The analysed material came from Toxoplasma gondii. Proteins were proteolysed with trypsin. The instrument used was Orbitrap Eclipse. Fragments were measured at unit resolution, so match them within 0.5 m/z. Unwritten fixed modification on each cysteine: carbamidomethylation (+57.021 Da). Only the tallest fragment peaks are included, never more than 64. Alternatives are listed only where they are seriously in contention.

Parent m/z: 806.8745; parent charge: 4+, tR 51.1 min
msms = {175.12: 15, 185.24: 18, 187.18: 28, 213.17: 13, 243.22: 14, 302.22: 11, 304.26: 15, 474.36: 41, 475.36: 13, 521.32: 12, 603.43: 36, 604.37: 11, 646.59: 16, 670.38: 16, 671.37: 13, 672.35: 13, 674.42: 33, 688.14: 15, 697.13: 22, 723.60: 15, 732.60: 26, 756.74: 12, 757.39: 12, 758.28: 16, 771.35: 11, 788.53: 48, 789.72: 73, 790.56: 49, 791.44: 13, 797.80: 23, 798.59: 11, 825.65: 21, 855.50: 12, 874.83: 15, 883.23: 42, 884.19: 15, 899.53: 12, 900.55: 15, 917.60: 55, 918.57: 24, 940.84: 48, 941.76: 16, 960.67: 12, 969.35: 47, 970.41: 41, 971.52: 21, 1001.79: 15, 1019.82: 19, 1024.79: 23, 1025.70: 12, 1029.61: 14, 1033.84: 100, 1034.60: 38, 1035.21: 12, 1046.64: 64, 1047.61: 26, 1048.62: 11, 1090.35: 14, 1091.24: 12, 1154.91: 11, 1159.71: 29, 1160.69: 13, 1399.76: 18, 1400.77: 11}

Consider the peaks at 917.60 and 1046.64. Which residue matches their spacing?
The residue mass of glutamate (E) is 129.04, which matches the gap of 129.04.

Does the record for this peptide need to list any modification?
Modified: yes (oxidation on M4).

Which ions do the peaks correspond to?
y1 +R (175.12); y4 +GLE (474.36); y5 +E (603.43); y6 +A (674.42); y7 +N (788.53); y8 +E (917.60); y9 +E (1046.64); y10 +L (1159.71); b12++ (697.13); b13++ +A (732.60); b14++ +D (789.72); b15++ +A (825.65); b16++ +D (883.23); b17++ +D (940.84); b18++ +G (969.35); b19++ +E (1033.84); b20++ +L (1090.35); b21++ +E (1154.91); y8-H2O (899.53); y8-NH3 (900.55); y9-NH3 (1029.61); b19-H2O++ (1024.79); y2 or b2 (304.26); b11++ or b18+++ (646.59); y4 isotope (475.36); y5 isotope (604.37); y8 isotope (918.57); y9 isotope (1047.61); y10 isotope (1160.69)

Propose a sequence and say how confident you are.
RFQM[+15.9949]KPEVTGTTADADDGELEENAEGLER
Probability: 0.99
Alternative assignments: -

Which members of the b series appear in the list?
b12, b13, b14, b15, b16, b17, b18, b19, b20 and b21.

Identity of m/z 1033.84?
The annotation at m/z 1033.84 is b19++, which stands for the first 19 residues (RFQMKPEVTGTTADADDGE), charge 2+.

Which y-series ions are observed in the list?
y1, y4, y5, y6, y7, y8, y9 and y10.